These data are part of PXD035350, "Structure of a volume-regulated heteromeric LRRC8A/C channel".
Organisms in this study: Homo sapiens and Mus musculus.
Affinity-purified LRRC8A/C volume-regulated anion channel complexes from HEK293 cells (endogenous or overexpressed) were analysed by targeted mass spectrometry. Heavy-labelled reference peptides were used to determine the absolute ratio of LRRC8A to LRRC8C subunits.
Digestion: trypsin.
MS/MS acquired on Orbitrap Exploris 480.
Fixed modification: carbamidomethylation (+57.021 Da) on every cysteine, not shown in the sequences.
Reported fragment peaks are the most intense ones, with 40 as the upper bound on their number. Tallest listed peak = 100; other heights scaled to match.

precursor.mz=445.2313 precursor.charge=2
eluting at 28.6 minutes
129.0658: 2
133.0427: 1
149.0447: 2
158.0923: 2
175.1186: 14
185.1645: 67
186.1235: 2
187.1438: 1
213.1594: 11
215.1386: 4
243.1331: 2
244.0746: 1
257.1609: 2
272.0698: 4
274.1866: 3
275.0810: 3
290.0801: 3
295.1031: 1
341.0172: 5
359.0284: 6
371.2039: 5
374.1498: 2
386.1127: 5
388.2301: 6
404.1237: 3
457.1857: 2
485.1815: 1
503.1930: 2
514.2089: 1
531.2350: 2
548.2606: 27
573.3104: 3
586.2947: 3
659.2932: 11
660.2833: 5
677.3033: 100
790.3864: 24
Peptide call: VIECNVR, 99%
Calculated monoisotopic mass: 888.4487 Da | Precursor error: -0.8 ppm | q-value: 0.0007 | Neutral mass: 888.448 Da | Residues whose order the peaks leave open: none
Matched peaks:
129.0658: 2 (?)
133.0427: 1 (immonium C(cam))
149.0447: 2 (?)
158.0923: 2 (y1-NH3)
175.1186: 14 (y1)
185.1645: 67 (a2)
186.1235: 2 (?)
187.1438: 1 (?)
213.1594: 11 (b2)
215.1386: 4 (int(IE-CO))
243.1331: 2 (int(IE))
244.0746: 1 (?)
257.1609: 2 (y2-NH3)
272.0698: 4 (int(EC-H2O))
274.1866: 3 (y2)
275.0810: 3 (int(CN))
290.0801: 3 (int(EC))
295.1031: 1 (?)
341.0172: 5 (?)
359.0284: 6 (?)
371.2039: 5 (y3-NH3)
374.1498: 2 (int(CNV))
386.1127: 5 (int(ECN-H2O))
388.2301: 6 (y3)
404.1237: 3 (int(ECN))
457.1857: 2 (?)
485.1815: 1 (?)
503.1930: 2 (int(ECNV))
514.2089: 1 (?)
531.2350: 2 (y4-NH3)
548.2606: 27 (y4)
573.3104: 3 (?)
586.2947: 3 (?)
659.2932: 11 (y5-H2O)
660.2833: 5 (?)
677.3033: 100 (y5)
790.3864: 24 (y6)